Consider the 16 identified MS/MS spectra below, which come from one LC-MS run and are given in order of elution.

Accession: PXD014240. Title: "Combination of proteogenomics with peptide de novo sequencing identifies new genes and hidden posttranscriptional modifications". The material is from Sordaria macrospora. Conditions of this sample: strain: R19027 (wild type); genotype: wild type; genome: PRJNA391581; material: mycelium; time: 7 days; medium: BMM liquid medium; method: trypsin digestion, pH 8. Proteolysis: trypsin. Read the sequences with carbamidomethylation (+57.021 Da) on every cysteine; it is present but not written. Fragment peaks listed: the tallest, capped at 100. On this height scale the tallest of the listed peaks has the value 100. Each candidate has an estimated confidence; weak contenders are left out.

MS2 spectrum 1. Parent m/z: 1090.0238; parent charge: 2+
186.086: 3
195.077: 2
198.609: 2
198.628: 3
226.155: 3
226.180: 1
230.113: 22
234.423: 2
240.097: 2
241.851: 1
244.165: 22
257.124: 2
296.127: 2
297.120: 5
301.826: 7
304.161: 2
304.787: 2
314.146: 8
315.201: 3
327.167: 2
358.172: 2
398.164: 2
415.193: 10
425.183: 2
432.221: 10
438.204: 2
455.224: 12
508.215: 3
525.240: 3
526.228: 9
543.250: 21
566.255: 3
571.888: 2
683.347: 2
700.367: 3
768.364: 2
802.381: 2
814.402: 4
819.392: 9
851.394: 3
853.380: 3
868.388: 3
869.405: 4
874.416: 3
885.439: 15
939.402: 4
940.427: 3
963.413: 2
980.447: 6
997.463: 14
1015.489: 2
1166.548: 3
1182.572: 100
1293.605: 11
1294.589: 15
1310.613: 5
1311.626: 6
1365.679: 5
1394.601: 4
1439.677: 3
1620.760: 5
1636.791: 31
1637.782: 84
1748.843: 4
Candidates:
* TQGQQPTQQPAEANGEQAAPK 0.99
Mods: none
Calculated monoisotopic mass: 2178.0301 Da
Protein match: Polyadenylate-binding protein (SMACR_03445, A0A8S8ZXM2)
Precursor neutral mass: 2178.033 Da
Peak annotations: 244.17: y2 | 315.20: y3 | 700.37: y7 | 814.40: y8 | 885.44: y9 | 1182.57: y12 | 1310.61: y13 | 1636.79: y16 | 230.11: b2 | 415.19: b4 | 543.25: b5 | 869.41: b8 | 997.46: b9 | 1294.59: b12 | 226.16: y2-H2O | 1293.61: y13-NH3 | 874.42: y17-NH3++ | 398.16: b4-NH3 | 525.24: b5-H2O | 526.23: b5-NH3 | 851.39: b8-H2O | 980.45: b9-NH3 | 186.09: internal-QG | 257.12: internal-QQ | 314.15: internal-QGQ | 327.17: internal-QPT | 358.17: internal-TQQ | 455.22: internal-QQPT | 1311.63: y13 13C

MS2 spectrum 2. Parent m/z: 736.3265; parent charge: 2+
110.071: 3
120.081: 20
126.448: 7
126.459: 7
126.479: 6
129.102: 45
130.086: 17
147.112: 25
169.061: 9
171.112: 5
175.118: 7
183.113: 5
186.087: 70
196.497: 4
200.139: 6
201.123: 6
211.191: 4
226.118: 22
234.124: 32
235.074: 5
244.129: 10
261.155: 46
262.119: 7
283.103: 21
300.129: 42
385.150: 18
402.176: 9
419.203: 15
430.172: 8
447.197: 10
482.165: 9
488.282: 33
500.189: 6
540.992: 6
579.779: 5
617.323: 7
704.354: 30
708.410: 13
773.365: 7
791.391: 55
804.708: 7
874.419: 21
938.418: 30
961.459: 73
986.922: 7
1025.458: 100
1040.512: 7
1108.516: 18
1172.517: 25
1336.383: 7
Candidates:
* ANNFSM(ox)SSENLNK 0.99
Mods: oxidation on M6
Calculated monoisotopic mass: 1470.6409 Da
Protein match: Altered inheritance of mitochondria protein 21 (SMACR_03393, A0A8S8ZTY2)
Precursor neutral mass: 1470.638 Da
Peak annotations: 147.11: y1 | 261.16: y2 | 488.28: y4 | 617.32: y5 | 704.35: y6 | 791.39: y7 | 938.42: y8 | 1025.46: y9 | 1172.52: y10 | 186.09: b2 | 300.13: b3 | 447.20: b4 | 129.10: y1-H2O | 130.09: y1-NH3 | 244.13: y2-NH3 | 874.42: y8-CH4SO | 961.46: y9-CH4SO | 1108.52: y10-CH4SO | 169.06: b2-NH3 | 283.10: b3-NH3 | 430.17: b4-NH3 | 419.20: a4 | 234.12: internal-NF-CO | 235.07: internal-SM(ox) | 262.12: internal-NF | 120.08: F immonium

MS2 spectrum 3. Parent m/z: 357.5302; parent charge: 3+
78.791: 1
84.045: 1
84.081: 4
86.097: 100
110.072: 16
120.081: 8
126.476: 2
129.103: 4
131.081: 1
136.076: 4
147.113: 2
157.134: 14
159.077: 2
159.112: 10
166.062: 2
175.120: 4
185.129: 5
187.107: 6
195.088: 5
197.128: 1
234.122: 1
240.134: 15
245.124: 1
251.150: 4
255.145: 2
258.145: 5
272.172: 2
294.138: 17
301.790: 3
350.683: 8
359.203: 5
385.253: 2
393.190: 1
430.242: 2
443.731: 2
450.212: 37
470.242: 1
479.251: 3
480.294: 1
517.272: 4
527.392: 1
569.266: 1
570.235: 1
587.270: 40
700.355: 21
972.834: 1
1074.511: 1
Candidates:
* IASVIHGMSR 0.99
Mods: none
Calculated monoisotopic mass: 1069.5702 Da
Protein match: NAD-dependent epimerase/dehydratase domain-containing protein (SMACR_07303, A0A8S8ZPY3)
Precursor neutral mass: 1069.569 Da
Peak annotations: 175.12: y1 | 393.19: y3 | 450.21: y4 | 587.27: y5 | 294.14: y5++ | 700.36: y6 | 350.68: y6++ | 443.73: y8++ | 479.25: y9++ | 185.13: b2 | 245.12: y2-NH3 | 569.27: y5-H2O | 470.24: y9-H2O++ | 157.13: a2 | 131.08: internal-AS-CO | 159.08: internal-AS | 159.11: internal-SV-CO | 187.11: internal-SV | 195.09: internal-HG | 240.13: internal-ASV-H2O | 251.15: internal-IH | 258.15: internal-ASV | 86.10: L/I immonium | 110.07: H immonium

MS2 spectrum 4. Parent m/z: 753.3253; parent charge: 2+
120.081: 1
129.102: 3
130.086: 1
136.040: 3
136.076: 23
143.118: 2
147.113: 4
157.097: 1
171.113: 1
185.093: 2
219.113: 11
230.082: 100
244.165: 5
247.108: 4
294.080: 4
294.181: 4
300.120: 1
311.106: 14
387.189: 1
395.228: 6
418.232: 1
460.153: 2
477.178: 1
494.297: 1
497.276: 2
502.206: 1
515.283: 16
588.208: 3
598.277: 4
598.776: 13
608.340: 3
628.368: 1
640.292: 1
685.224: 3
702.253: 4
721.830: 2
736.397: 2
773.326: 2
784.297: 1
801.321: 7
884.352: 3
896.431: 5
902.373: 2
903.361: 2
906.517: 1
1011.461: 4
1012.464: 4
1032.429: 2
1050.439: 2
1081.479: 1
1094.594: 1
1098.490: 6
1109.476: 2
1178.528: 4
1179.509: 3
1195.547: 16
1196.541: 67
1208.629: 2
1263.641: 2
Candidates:
* YM(ox)PSDCQNVTFK 0.99
Mods: oxidation on M2
Calculated monoisotopic mass: 1504.6327 Da
Protein match: Uncharacterized protein (SMACR_00075, A0A8S8ZJZ7)
Precursor neutral mass: 1504.636 Da
Peak annotations: 147.11: y1 | 294.18: y2 | 395.23: y3 | 494.30: y4 | 608.34: y5 | 736.40: y6 | 896.43: y7 | 1011.46: y8 | 1098.49: y9 | 1195.55: y10 | 598.28: y10++ | 311.11: b2 | 129.10: y1-H2O | 130.09: y1-NH3 | 247.11: b2-CH4SO | 477.18: b4-H2O | 300.12: internal-PSD | 460.15: internal-PSDC | 502.21: internal-CQNV | 588.21: internal-PSDCQ | 702.25: internal-PSDCQN | 120.08: F immonium | 136.08: Y immonium | 1012.46: y8 13C

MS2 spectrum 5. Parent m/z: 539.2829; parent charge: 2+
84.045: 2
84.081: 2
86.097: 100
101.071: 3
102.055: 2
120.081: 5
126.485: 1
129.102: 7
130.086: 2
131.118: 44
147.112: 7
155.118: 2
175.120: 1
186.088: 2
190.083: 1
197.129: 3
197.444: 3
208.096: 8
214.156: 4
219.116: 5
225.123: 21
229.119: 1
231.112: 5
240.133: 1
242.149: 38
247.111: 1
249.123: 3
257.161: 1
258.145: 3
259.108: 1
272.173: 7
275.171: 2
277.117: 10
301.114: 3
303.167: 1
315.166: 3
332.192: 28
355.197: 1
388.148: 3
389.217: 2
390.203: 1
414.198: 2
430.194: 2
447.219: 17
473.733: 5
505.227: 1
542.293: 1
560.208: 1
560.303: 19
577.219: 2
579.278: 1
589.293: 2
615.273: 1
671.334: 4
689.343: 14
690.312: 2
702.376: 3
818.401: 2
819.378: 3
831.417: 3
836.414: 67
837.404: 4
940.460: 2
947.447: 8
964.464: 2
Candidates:
* LQFEIDGQK 0.99
Mods: none
Calculated monoisotopic mass: 1076.5502 Da
Protein match: Thiol-specific monooxygenase (SMACR_02604, A0A8S9A3D5)
Precursor neutral mass: 1076.551 Da
Peak annotations: 147.11: y1 | 275.17: y2 | 332.19: y3 | 447.22: y4 | 560.30: y5 | 689.34: y6 | 836.41: y7 | 964.46: y8 | 242.15: b2 | 389.22: b3 | 129.10: y1-H2O | 130.09: y1-NH3 | 257.16: y2-H2O | 258.15: y2-NH3 | 315.17: y3-NH3 | 430.19: y4-NH3 | 542.29: y5-H2O | 671.33: y6-H2O | 818.40: y7-H2O | 947.45: y8-NH3 | 473.73: y8-H2O++ | 225.12: b2-NH3 | 214.16: a2 | 186.09: internal-GQ | 229.12: internal-ID | 249.12: internal-FE-CO | 259.11: internal-FE-H2O | 277.12: internal-FE | 301.11: internal-DGQ | 390.20: internal-FEI | 414.20: internal-IDGQ | 505.23: internal-FEID | 84.05: E-H2O immonium | 84.08: K-NH3 immonium | 86.10: L/I immonium | 101.07: Q immonium | 102.06: E immonium | 120.08: F immonium

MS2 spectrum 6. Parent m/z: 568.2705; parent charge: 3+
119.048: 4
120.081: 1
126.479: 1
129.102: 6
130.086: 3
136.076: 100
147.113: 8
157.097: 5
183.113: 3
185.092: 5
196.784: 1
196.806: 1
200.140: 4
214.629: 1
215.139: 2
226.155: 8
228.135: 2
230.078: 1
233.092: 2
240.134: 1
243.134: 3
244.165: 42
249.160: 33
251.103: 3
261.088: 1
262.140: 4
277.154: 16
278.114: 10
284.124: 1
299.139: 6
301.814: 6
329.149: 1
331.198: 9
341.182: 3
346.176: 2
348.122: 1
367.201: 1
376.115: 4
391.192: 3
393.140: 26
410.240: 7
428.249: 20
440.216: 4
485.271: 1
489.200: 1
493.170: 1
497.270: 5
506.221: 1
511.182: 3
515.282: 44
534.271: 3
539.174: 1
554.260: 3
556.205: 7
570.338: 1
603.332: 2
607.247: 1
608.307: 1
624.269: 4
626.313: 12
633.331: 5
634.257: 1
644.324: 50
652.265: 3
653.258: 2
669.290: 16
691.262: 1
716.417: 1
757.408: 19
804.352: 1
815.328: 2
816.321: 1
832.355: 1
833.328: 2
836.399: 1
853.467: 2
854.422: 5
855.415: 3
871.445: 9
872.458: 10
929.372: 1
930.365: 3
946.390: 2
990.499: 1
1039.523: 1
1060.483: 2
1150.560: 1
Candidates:
* LYYNDYNLESPSPK 0.99
Mods: none
Calculated monoisotopic mass: 1701.7886 Da
Protein match: Beta-xylanase (SMACR_08023, A0A8S8ZT13)
Precursor neutral mass: 1701.790 Da
Peak annotations: 147.11: y1 | 244.17: y2 | 331.20: y3 | 428.25: y4 | 214.63: y4++ | 515.28: y5 | 644.32: y6 | 757.41: y7 | 871.45: y8 | 277.15: b2 | 440.22: b3 | 554.26: b4 | 669.29: b5 | 832.36: b6 | 946.39: b7 | 129.10: y1-H2O | 130.09: y1-NH3 | 226.16: y2-H2O | 157.10: y3-H2O++ | 410.24: y4-H2O | 497.27: y5-H2O | 626.31: y6-H2O | 854.42: y8-NH3 | 652.27: b5-NH3 | 815.33: b6-NH3 | 929.37: b7-NH3 | 249.16: a2 | 804.35: a6 | 185.09: internal-SP | 200.14: internal-NL-CO | 215.14: internal-LE-CO | 228.14: internal-NL | 230.08: internal-ND | 243.13: internal-LE | 278.11: internal-YN | 393.14: internal-YND | 506.22: internal-DYNL | 556.21: internal-YYND | 136.08: Y immonium

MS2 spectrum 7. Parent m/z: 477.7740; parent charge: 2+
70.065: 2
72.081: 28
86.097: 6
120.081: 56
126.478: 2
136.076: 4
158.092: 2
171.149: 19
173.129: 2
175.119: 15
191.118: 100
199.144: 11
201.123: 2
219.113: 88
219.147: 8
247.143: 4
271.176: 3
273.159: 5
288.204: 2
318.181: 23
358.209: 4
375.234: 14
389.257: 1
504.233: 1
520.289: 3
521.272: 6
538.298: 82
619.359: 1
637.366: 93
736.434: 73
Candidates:
* AFVVYSLR 0.99
Mods: none
Calculated monoisotopic mass: 953.5335 Da
Protein match: Amine oxidase (SMACR_08598, A0A8S8ZVK4)
Precursor neutral mass: 953.533 Da
Peak annotations: 175.12: y1 | 288.20: y2 | 375.23: y3 | 538.30: y4 | 637.37: y5 | 736.43: y6 | 219.11: b2 | 318.18: b3 | 158.09: y1-NH3 | 271.18: y2-NH3 | 358.21: y3-NH3 | 520.29: y4-H2O | 521.27: y4-NH3 | 619.36: y5-H2O | 191.12: a2 | 171.15: internal-VV-CO | 173.13: internal-SL-CO | 199.14: internal-VV | 201.12: internal-SL | 219.15: internal-FV-CO | 247.14: internal-FV | 72.08: V immonium | 86.10: L/I immonium | 120.08: F immonium | 136.08: Y immonium

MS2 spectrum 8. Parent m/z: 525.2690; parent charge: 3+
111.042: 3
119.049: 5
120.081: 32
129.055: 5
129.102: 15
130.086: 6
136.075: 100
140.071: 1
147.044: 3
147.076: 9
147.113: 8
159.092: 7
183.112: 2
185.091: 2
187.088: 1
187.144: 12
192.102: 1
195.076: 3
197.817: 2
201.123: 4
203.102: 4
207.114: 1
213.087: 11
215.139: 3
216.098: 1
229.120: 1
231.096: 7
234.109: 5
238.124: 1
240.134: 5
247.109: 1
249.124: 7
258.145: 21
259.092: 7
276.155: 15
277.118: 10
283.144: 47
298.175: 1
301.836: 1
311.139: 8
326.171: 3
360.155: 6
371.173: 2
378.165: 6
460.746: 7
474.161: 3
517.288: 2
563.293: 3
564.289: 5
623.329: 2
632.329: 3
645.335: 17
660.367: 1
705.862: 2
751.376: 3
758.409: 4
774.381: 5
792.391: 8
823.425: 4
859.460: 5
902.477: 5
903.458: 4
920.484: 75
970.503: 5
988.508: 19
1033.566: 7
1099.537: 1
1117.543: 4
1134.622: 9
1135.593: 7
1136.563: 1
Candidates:
* YFETLPYRLDEK 0.99
Mods: none
Calculated monoisotopic mass: 1572.7824 Da
Protein match: Serine hydroxymethyltransferase (SMACR_07643, A0A8S8ZYD5)
Precursor neutral mass: 1572.785 Da
Peak annotations: 147.11: y1 | 276.16: y2 | 660.37: y5 | 823.43: y6 | 920.48: y7 | 460.75: y7++ | 1033.57: y8 | 517.29: y8++ | 1134.62: y9 | 632.33: y10++ | 705.86: y11++ | 311.14: b2 | 129.10: y1-H2O | 130.09: y1-NH3 | 258.15: y2-H2O | 187.09: y3-H2O++ | 902.48: y7-H2O | 903.46: y7-NH3 | 623.33: y10-H2O++ | 283.14: a2 | 187.14: internal-TL-CO | 201.12: internal-LD-CO | 203.10: internal-ET-CO | 213.09: internal-ET-H2O | 215.14: internal-TL | 229.12: internal-LD | 231.10: internal-ET | 249.12: internal-FE-CO | 277.12: internal-FE | 360.16: internal-FET-H2O | 378.17: internal-FET | 645.34: internal-PYRLD | 774.38: internal-PYRLDE | 120.08: F immonium | 136.08: Y immonium

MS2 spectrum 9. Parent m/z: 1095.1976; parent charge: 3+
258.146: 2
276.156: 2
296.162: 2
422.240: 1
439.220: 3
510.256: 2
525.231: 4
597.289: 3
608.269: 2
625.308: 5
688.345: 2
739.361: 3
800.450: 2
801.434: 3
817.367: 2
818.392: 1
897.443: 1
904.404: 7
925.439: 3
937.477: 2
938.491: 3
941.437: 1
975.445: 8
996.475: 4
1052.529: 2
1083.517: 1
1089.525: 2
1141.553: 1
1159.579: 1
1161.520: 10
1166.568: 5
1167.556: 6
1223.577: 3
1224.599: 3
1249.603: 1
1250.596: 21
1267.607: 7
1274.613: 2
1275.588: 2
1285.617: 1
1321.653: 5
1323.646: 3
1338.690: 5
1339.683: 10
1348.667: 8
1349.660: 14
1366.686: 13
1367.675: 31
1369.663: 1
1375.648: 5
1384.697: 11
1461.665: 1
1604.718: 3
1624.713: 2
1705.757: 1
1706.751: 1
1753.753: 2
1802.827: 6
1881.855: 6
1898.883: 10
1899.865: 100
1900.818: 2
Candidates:
* QPAGITHLHNDTVPPTGGDTLWASGYSAYEK 0.99
Mods: none
Calculated monoisotopic mass: 3282.5582 Da
Protein match: TauD/TfdA-like domain-containing protein (SMACR_12729, A0A8S8ZL79)
Precursor neutral mass: 3282.571 Da
Peak annotations: 276.16: y2 | 439.22: y3 | 510.26: y4 | 597.29: y5 | 817.37: y7 | 904.40: y8 | 975.45: y9 | 1161.52: y10 | 1274.61: y11 | 1375.65: y12 | 1604.72: y15 | 1705.76: y16 | 1802.83: y17 | 1899.87: y18 | 1285.62: b12 | 1384.70: b13 | 897.44: b18++ | 258.15: y2-H2O | 1881.86: y18-H2O | 941.44: y18-H2O++ | 688.35: b7-NH3 | 800.45: b8-H2O | 801.43: b8-NH3 | 938.49: b9-NH3 | 1052.53: b10-NH3 | 1166.57: b11-H2O | 1167.56: b11-NH3 | 1267.61: b12-H2O | 1366.69: b13-H2O | 1367.68: b13-NH3 | 996.48: b20-H2O++ | 1089.53: precursor-NH3+++ | 296.16: internal-PPT | 525.23: internal-PPTGGD | 1706.75: y16 13C

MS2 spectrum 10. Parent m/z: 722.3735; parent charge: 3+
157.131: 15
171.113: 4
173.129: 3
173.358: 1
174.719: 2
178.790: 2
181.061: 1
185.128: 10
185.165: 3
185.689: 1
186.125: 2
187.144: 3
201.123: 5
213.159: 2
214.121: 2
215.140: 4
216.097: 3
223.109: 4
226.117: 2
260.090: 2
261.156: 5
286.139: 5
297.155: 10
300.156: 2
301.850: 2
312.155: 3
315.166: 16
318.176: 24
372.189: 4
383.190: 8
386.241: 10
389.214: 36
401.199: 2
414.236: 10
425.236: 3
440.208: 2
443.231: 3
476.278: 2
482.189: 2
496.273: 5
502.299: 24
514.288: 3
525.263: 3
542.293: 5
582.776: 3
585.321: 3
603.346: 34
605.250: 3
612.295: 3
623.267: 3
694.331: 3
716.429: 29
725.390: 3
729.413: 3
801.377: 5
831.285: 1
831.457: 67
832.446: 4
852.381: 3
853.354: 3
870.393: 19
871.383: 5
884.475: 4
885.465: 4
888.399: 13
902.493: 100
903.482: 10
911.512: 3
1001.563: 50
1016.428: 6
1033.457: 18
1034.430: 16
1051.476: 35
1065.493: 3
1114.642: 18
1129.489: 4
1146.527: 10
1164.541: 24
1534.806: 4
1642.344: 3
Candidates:
* VTNVQSGDSYLVADLTLAGNK 0.99
Mods: none
Calculated monoisotopic mass: 2164.1012 Da
Protein match: alpha-glucosidase (SMACR_08660, A0A8S8ZKC9)
Precursor neutral mass: 2164.099 Da
Peak annotations: 261.16: y2 | 318.18: y3 | 389.21: y4 | 502.30: y5 | 603.35: y6 | 716.43: y7 | 831.46: y8 | 902.49: y9 | 1001.56: y10 | 1114.64: y11 | 201.12: b2 | 315.17: b3 | 414.24: b4 | 542.29: b5 | 801.38: b8 | 888.40: b9 | 1051.48: b10 | 1164.54: b11 | 372.19: y4-NH3 | 884.48: y9-H2O | 885.47: y9-NH3 | 297.16: b3-H2O | 525.26: b5-NH3 | 612.30: b6-NH3 | 870.39: b9-H2O | 871.38: b9-NH3 | 1033.46: b10-H2O | 173.13: a2 | 386.24: a4 | 171.11: internal-VA | 185.13: internal-LA | 185.17: internal-LV-CO | 186.13: internal-NV-CO | 187.14: internal-LT-CO | 213.16: internal-LV | 214.12: internal-NV | 215.14: internal-LT | 216.10: internal-TN | 260.09: internal-SGD | 286.14: internal-VAD | 300.16: internal-ADL | 401.20: internal-ADLT

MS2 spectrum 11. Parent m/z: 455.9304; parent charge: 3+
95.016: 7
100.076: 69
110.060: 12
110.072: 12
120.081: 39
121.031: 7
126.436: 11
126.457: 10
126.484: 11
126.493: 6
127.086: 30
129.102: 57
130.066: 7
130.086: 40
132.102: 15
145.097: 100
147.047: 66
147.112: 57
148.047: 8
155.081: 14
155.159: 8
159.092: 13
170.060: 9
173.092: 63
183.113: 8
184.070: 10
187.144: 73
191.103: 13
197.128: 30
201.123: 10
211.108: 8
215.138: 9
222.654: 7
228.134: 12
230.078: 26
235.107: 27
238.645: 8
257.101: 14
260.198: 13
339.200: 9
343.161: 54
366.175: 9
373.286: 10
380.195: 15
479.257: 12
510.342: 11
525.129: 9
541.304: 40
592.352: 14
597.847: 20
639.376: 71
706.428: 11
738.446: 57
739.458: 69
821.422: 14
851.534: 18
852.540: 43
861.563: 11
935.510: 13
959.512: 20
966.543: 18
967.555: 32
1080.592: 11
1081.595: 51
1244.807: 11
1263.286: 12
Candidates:
* ATLNDLVEHLIK 0.99
Mods: none
Calculated monoisotopic mass: 1364.7664 Da
Protein match: Ubiquitin-activating enzyme E1-like (SMACR_07257, A0A8S8ZMW9)
Precursor neutral mass: 1364.769 Da
Peak annotations: 147.11: y1 | 260.20: y2 | 373.29: y3 | 187.14: y3++ | 510.34: y4 | 639.38: y5 | 738.45: y6 | 851.53: y7 | 966.54: y8 | 1080.59: y9 | 173.09: b2 | 129.10: y1-H2O | 130.09: y1-NH3 | 155.08: b2-H2O | 145.10: a2 | 343.16: internal-LND | 366.18: internal-VEH | 380.20: internal-EHL | 479.26: internal-LVEH | 110.07: H immonium

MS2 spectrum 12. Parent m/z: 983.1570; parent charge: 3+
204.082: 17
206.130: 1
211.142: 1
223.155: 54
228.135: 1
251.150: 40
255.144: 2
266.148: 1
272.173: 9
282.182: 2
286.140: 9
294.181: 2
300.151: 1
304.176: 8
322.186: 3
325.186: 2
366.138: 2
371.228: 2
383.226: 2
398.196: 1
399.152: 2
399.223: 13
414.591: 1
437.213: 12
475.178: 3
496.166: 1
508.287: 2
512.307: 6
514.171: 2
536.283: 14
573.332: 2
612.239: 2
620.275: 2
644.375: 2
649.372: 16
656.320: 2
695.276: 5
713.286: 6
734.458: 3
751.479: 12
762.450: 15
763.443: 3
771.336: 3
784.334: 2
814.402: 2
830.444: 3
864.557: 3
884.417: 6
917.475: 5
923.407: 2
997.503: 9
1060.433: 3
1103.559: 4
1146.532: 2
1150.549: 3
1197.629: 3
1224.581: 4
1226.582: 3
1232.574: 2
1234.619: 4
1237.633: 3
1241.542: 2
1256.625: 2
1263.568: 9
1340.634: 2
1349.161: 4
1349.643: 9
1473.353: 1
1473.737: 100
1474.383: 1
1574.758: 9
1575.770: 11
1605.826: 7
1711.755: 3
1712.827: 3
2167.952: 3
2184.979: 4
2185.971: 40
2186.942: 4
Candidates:
* HIADVIIPDFDHTPICWSWASTIPR 0.99
Mods: only the fixed ones
Calculated monoisotopic mass: 2946.4487 Da
Protein match: Ecp2 effector protein-like domain-containing protein (SMACR_07465, A0A8S8ZI56)
Precursor neutral mass: 2946.449 Da
Peak annotations: 272.17: y2 | 573.33: y5 | 644.38: y6 | 830.44: y7 | 917.48: y8 | 1103.56: y9 | 1473.74: y12 | 1574.76: y13 | 2185.97: y18 | 1349.16: y23++ | 251.15: b2 | 322.19: b3 | 437.21: b4 | 536.28: b5 | 649.37: b6 | 325.19: b6++ | 762.45: b7 | 255.14: y2-NH3 | 1340.63: y23-NH3++ | 304.18: b3-H2O | 223.16: a2 | 508.29: a5 | 734.46: a7 | 211.14: internal-IP | 286.14: internal-ADV | 399.22: internal-IADV | 475.18: internal-PDFD | 612.24: internal-PDFDH | 713.29: internal-PDFDHT | 1575.77: y13 13C

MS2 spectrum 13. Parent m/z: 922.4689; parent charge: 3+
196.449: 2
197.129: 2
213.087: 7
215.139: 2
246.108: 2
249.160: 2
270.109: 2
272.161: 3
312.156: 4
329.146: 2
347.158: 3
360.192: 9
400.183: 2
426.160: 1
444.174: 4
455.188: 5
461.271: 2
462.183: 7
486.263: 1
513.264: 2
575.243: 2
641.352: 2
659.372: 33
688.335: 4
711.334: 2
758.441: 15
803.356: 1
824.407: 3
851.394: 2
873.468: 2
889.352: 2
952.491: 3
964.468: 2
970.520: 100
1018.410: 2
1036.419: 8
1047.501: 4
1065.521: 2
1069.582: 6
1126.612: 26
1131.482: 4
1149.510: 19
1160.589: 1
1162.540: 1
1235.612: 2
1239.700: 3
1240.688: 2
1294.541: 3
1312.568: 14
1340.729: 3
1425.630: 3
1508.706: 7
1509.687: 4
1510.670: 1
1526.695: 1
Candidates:
* SSATDPESNFIYLTIGVPDVPTSNLK 0.99
Mods: none
Calculated monoisotopic mass: 2764.3807 Da
Protein match: CS domain-containing protein (SMACR_02474, A0A8S8ZKS4)
Precursor neutral mass: 2764.385 Da
Peak annotations: 461.27: y4 | 659.37: y6 | 758.44: y7 | 873.47: y8 | 970.52: y9 | 1069.58: y10 | 1126.61: y11 | 1239.70: y12 | 1340.73: y13 | 246.11: b3 | 347.16: b4 | 462.18: b5 | 889.35: b9 | 1036.42: b10 | 1149.51: b11 | 1312.57: b12 | 1526.70: b14 | 641.35: y6-H2O | 329.15: b4-H2O | 444.17: b5-H2O | 1018.41: b10-H2O | 1131.48: b11-H2O | 1294.54: b12-H2O | 1508.71: b14-H2O | 1509.69: b14-NH3 | 197.13: internal-VP | 213.09: internal-DP | 215.14: internal-LT | 272.16: internal-TIG | 312.16: internal-VPD | 400.18: internal-PTSN | 513.26: internal-PTSNL | 575.24: internal-PESNF

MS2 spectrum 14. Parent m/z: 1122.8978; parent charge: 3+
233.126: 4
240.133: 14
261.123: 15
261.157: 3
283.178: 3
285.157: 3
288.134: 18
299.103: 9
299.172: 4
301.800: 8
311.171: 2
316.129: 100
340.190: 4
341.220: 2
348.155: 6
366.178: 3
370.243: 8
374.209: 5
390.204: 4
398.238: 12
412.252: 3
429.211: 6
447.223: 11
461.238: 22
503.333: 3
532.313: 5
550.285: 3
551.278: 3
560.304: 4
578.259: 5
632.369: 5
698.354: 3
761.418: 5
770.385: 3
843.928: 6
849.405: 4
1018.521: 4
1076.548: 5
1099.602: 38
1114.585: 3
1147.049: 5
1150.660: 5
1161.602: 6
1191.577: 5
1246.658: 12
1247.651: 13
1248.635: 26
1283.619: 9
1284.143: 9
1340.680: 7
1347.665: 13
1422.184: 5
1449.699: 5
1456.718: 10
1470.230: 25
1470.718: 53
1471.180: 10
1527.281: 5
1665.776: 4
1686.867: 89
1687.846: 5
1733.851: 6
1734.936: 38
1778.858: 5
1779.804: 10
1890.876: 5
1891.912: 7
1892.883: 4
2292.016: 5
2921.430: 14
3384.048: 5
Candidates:
* WEIPYLSSVSDVVINSESDFPQIEESLRK 0.90
Mods: none
Calculated monoisotopic mass: 3365.6667 Da
Protein match: Uncharacterized protein (SMACR_00206, A0A8S9A4A3)
Precursor neutral mass: 3365.672 Da
Peak annotations: 503.33: y4 | 632.37: y5 | 761.42: y6 | 1099.60: y9 | 1246.66: y10 | 1778.86: y15 | 1891.91: y16 | 316.13: b2 | 429.21: b3 | 2921.43: y26-NH3 | 288.13: a2 | 374.21: internal-IPY | 461.24: internal-PYLS | 1247.65: y10 13C

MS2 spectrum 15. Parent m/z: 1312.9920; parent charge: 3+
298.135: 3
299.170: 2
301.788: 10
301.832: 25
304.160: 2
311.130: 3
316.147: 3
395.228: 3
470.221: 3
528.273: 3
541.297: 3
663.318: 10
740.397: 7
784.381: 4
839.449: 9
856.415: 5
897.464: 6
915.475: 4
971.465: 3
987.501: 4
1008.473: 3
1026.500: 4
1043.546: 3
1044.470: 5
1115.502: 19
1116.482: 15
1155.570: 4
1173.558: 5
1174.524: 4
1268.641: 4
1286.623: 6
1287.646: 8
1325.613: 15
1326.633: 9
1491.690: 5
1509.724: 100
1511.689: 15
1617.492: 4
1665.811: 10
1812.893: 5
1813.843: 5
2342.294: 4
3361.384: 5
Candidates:
* ESVLQSGTLEELPTITQAQVFGVPSPIGSDQFDFATK 0.90
Mods: none
Calculated monoisotopic mass: 3935.9680 Da
Protein match: Phospholipase D1 (SMACR_06126, A0A8S9A2T9)
Precursor neutral mass: 3935.954 Da
Peak annotations: 856.42: y7 | 971.47: y8 | 1115.50: y10 | 1325.61: y12 | 663.32: y12++ | 1509.72: y14 | 1665.81: y16 | 1812.89: y17 | 316.15: b3 | 915.48: b9 | 1173.56: b11 | 1286.62: b12 | 1491.69: y14-H2O | 298.14: b3-H2O | 784.38: b8-H2O | 897.46: b9-H2O | 1026.50: b10-H2O | 1155.57: b11-H2O | 1268.64: b12-H2O | 299.17: internal-AQV | 395.23: internal-PSPI | 470.22: internal-PIGSD | 541.30: internal-PTITQ

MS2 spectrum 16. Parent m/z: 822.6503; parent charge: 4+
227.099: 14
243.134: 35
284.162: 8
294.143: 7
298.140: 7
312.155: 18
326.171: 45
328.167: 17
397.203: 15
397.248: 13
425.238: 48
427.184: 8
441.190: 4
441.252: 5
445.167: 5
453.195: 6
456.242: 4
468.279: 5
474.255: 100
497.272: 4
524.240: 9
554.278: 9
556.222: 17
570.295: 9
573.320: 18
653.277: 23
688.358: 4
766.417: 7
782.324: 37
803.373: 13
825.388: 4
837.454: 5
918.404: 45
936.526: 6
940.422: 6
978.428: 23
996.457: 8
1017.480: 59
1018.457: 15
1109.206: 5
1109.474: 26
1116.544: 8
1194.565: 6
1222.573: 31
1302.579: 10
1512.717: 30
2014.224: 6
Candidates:
* (pyro)-QSILEPEPEAEEPVMLPLDAVVDDDVPTEK 0.90
Mods: cyclisation to pyroglutamate on the N-terminus
Calculated monoisotopic mass: 3286.5690 Da
Protein match: BTB domain-containing protein (SMACR_07310, A0A8S8ZHR1)
Precursor neutral mass: 3286.572 Da
Peak annotations: 474.26: y4 | 573.32: y5 | 688.36: y6 | 803.37: y7 | 918.40: y8 | 1017.48: y9 | 1116.54: y10 | 1512.72: y14 | 312.16: b3 | 425.24: b4 | 554.28: b5 | 456.24: y4-H2O | 294.14: b3-H2O | 284.16: a3 | 243.13: internal-LE | 298.14: internal-PEA | 326.17: internal-EPV | 328.17: internal-PVM | 427.18: internal-EPEA | 441.25: internal-PVML | 453.20: internal-EPEP | 556.22: internal-PEAEE | 653.28: internal-PEPEAE